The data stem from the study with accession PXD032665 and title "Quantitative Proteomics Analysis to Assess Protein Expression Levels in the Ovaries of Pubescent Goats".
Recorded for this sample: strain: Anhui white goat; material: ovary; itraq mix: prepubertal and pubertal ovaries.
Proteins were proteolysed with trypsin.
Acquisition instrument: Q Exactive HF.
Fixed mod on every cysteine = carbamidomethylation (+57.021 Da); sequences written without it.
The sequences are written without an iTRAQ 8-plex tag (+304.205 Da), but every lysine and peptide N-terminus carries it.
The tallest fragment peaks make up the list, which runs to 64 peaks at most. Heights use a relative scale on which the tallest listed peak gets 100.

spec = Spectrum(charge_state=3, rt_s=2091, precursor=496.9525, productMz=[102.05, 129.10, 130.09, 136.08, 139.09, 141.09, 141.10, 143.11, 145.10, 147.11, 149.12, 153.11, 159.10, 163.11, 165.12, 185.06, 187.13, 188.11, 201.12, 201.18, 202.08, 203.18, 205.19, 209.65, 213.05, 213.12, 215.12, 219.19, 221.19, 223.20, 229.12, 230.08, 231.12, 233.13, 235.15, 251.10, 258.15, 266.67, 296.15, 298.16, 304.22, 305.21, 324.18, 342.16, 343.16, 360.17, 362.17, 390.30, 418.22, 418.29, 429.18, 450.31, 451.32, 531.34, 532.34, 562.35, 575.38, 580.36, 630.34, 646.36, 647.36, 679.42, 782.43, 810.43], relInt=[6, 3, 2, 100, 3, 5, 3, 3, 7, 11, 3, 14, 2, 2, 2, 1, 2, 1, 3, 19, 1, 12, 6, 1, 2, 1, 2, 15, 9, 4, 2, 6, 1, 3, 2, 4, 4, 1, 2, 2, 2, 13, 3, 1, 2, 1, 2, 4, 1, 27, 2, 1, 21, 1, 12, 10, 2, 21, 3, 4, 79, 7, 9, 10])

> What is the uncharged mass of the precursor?
Multiplying (m/z − 1.00728) by 3 gives a neutral mass of 1487.836 Da.

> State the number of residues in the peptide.
7 amino acid residues.

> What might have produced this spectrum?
{"INDYVEK": "almost certain"}

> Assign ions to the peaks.
m/z 451.32: y1+
m/z 580.36: y2+
m/z 679.42: y3+
m/z 418.29: b1+
m/z 532.34: b2+
m/z 647.36: b3+
m/z 810.43: b4+
m/z 562.35: y2-H2O+
m/z 630.34: b3-NH3+
m/z 390.30: a1+
m/z 782.43: a4+
m/z 201.12: internal VE-CO
m/z 202.08: internal ND-CO
m/z 229.12: internal VE
m/z 230.08: internal ND
m/z 102.05: E immonium
m/z 136.08: Y immonium
m/z 305.21: cleaved tag

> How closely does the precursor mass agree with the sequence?
m/z calculated: 496.9554. Resulting error: -5.9 ppm.

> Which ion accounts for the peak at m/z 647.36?
The peak at m/z 647.36 is the ion b3+, which here means the first 3 residues (IND), charge 1+.

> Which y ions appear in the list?
y1, y2 and y3.